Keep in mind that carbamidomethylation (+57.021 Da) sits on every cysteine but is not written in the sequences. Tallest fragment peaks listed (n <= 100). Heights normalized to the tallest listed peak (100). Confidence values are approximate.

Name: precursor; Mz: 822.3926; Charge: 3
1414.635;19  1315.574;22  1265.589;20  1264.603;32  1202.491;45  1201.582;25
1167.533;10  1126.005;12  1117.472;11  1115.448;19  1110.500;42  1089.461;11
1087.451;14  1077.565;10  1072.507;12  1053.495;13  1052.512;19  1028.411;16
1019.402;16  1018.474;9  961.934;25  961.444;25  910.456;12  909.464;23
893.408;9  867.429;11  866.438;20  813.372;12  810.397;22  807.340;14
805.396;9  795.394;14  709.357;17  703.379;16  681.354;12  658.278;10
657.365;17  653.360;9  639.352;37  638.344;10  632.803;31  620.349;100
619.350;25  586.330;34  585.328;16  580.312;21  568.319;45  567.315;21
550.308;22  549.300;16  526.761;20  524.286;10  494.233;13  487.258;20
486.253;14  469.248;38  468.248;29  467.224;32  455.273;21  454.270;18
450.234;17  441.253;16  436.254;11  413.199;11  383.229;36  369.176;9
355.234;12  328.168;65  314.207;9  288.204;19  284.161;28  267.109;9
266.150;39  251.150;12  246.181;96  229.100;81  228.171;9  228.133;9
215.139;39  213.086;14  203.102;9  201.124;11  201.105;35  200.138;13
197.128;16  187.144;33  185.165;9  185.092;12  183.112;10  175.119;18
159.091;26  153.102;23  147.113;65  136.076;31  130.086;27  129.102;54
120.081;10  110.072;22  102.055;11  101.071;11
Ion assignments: 147.113 y1 +K, 246.181 y2 +V, 703.379 y6, 866.438 y7 +Y, 1052.512 y8 +W, 526.761 y8(2+), 1167.533 y9 +D, 1264.603 y10 +P, 632.803 y10(2+), 961.444 y15(2+), 1126.005 y18(2+) +ESL, 215.139 b2 +LT, 681.354 b6, 810.397 b7 +E, 909.464 b8 +V, 1201.582 b10 +YE, 1110.500 b18(2+), 129.102 y1-H2O, 130.086 y1-NH3, 228.171 y2-H2O, 197.128 b2-H2O, 413.199 b4-H2O, 187.144 a2, 653.360 a6, 467.224 int(ESLH), 102.055 immonium E, 110.072 immonium H, 136.076 immonium Y, 159.091 immonium W
Hits:
- LTESLHEVYEPDWYGREDVK	very high
Mods: none
Calculated mass: 2464.1547 Da
Backbone bonds with an ion: 12 of 19
Protein's organism: Homo sapiens

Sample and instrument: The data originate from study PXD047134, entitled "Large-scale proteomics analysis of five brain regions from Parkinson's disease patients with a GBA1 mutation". Sample source (organism): Homo sapiens. Recorded for this sample: material: brain tissue; clinical group: idiopathic Parkinson's disease. Proteolytic enzyme: trypsin. The mass spectrometer used was Q Exactive HF, with HCD as the fragmentation method.